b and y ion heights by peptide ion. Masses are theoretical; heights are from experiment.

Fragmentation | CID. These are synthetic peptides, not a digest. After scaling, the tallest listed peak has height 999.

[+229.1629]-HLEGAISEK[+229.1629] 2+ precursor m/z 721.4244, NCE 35
367.229=569 <b1>
376.276=380 <y1>
480.313=350 <b2>
505.318=160 <y2>
533.790=20 <b8(2+)>
592.350=649 <y3>
609.356=729 <b3>
666.377=190 <b4>
705.434=380 <y4>
737.414=360 <b5>
776.472=160 <y5>
833.493=999 <y6>
850.498=350 <b6>
937.530=80 <b7>
962.536=689 <y7>
1066.573=200 <b8>
1075.620=779 <y8>

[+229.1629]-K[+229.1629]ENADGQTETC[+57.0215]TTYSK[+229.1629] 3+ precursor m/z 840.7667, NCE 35
358.739=50 <b2(2+)>
376.276=70 <y1>
415.760=50 <b3(2+)>
451.279=30 <b4(2+)>
463.308=230 <y2>
508.792=999 <b5(2+)>
537.303=50 <b6(2+)>
587.428=70 <b1>
601.333=160 <b7(2+)>
626.371=300 <y3>
651.856=110 <b8(2+)>
660.321=10 <y9(2+)>
716.471=350 <b2>
727.419=290 <y4>
752.861=30 <y11(2+)>
766.901=270 <b10(2+)>
810.375=40 <y12(2+)>
828.466=160 <y5>
830.514=20 <b3>
846.917=50 <b11(2+)>
897.441=150 <b12(2+)>
901.551=30 <b4>
902.915=20 <y14(2+)>
947.964=150 <b13(2+)>
988.497=210 <y6>
1016.578=160 <b5>
1029.496=100 <b14(2+)>
1073.012=50 <b15(2+)>
1073.599=90 <b6>
1089.545=240 <y7>
1201.658=80 <b7>
1218.587=80 <y8>
1302.705=20 <b8>
1319.635=60 <y9>
1431.748=30 <b9>
1504.715=150 <y11>
1532.796=10 <b10>

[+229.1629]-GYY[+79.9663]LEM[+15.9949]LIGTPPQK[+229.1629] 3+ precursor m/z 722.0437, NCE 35
301.197=110 <y3(2+)>
349.724=853 <y4(2+)>
376.276=719 <y1>
400.247=85 <y5(2+)>
428.758=49 <y6(2+)>
450.255=37 <b2>
485.300=61 <y7(2+)>
504.334=110 <y2>
601.387=463 <y3>
615.360=110 <y9(2+)>
679.881=244 <y10(2+)>
693.285=573 <b3>
698.440=999 <y4>
736.423=85 <y11(2+)>
799.488=85 <y5>
806.369=110 <b4>
856.509=353 <y6>
857.938=195 <y12(2+)>
935.411=98 <b5>
939.470=37 <y13(2+)>
969.593=73 <y7>
1082.677=158 <y8>
1195.531=219 <b7>
1229.713=12 <y9>
1308.615=207 <b8>
1365.636=37 <b9>
1466.684=98 <b10>

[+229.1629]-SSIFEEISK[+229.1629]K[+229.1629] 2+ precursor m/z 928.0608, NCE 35
317.202=100 <b1>
376.276=460 <y1>
404.234=320 <b2>
517.318=490 <b3>
531.850=140 <y5(2+)>
596.371=50 <y6(2+)>
664.387=430 <b4>
669.905=200 <y7(2+)>
726.447=190 <y8(2+)>
733.534=360 <y2>
740.427=290 <b9(2+)>
769.963=280 <y9(2+)>
793.429=869 <b5>
820.566=999 <y3>
922.472=190 <b6>
933.650=290 <y4>
1035.556=519 <b7>
1062.692=659 <y5>
1122.588=170 <b8>
1191.735=490 <y6>
1338.803=749 <y7>
1451.887=180 <y8>
1479.846=230 <b9>
1538.919=170 <y9>

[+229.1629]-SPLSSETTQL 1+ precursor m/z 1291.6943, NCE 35
527.339=150 <b3>
614.371=180 <b4>
701.403=150 <b5>
765.362=10 <y7>
830.446=579 <b6>
931.493=500 <b7>
975.499=440 <y9>
1032.541=460 <b8>
1160.600=999 <b9>

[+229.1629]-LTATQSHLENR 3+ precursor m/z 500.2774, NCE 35
175.119=50 <y1>
289.162=500 <y2>
334.677=440 <y5(2+)>
343.254=70 <b1>
378.193=270 <y6(2+)>
418.204=519 <y3>
442.223=30 <y7(2+)>
444.302=150 <b2>
484.772=509 <b7(2+)>
492.746=20 <y8(2+)>
515.339=330 <b3>
528.265=30 <y9(2+)>
531.289=999 <y4>
541.314=350 <b8(2+)>
578.789=50 <y10(2+)>
605.835=879 <b9(2+)>
616.387=310 <b4>
662.857=200 <b10(2+)>
668.347=420 <y5>
744.445=310 <b5>
755.379=430 <y6>
831.477=390 <b6>
883.438=40 <y7>
968.536=10 <b7>
984.486=10 <y8>

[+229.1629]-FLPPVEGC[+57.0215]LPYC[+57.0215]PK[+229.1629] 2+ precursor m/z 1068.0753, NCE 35
376.276=70 <y1>
377.239=310 <b1>
473.328=340 <y2>
490.323=609 <b2>
587.375=40 <b3>
633.359=130 <y3>
726.365=20 <y10(2+)>
774.891=40 <y11(2+)>
783.497=80 <b5>
796.422=30 <y4>
823.418=739 <y12(2+)>
879.960=80 <y13(2+)>
893.475=839 <y5>
912.539=230 <b6>
969.561=30 <b7>
1006.559=120 <y6>
1129.591=130 <b8>
1166.590=40 <y7>
1223.611=370 <y8>
1242.675=310 <b9>
1352.654=140 <y9>
1451.722=30 <y10>
1502.792=70 <b11>
1548.775=140 <y11>
1645.828=999 <y12>
1662.822=110 <b12>
1758.912=80 <y13>
1759.875=60 <b13>